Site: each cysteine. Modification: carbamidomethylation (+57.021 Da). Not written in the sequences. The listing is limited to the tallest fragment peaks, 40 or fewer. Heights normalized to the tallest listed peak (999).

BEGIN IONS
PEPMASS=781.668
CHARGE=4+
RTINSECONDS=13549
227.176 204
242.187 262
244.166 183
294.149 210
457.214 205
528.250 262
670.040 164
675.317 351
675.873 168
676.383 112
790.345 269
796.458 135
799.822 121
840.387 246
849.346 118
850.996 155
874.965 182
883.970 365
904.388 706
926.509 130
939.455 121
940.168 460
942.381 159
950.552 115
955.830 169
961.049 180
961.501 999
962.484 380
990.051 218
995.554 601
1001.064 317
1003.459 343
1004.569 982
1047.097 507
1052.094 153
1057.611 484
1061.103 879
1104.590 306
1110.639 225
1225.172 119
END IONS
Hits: {"LKPLEVELRRLEDLSESIVNDFAYM(ox)K": "good, 90%"}
Modified residues: oxidation on M25; Formula: C139H227N35O44S; Calculated mass: 3122.6322 Da; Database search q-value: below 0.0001; Organism: Mus musculus; Neutral mass: 3122.643 Da; Order taken from the database: L1-K2, P3-D13, L14-E16, M25-K26
Fragment matches: y2 294.149, y3 457.214, y4 528.250, y5 675.317, y6 790.345, y7 904.388, y8 1003.459, y24 3+ 961.501, b2 242.187, b13 2+ 796.458, b16 2+ 961.049, b17 2+ 1004.569, b17 3+ 670.040, b18 2+ 1061.103, b19 2+ 1110.639, b21 2+ 1225.172, y7-CH4SO 840.387, y8-CH4SO 939.455, b17-H2O 2+ 995.554, b18-H2O 2+ 1052.094

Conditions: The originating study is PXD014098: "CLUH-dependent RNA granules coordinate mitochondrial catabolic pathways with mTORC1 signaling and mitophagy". The origin of the sample is Mus musculus. Sample details: material: primary hepatocytes; genotype: liver-specific Cluh knockout. enzyme=trypsin. Instrument: Q Exactive, HCD.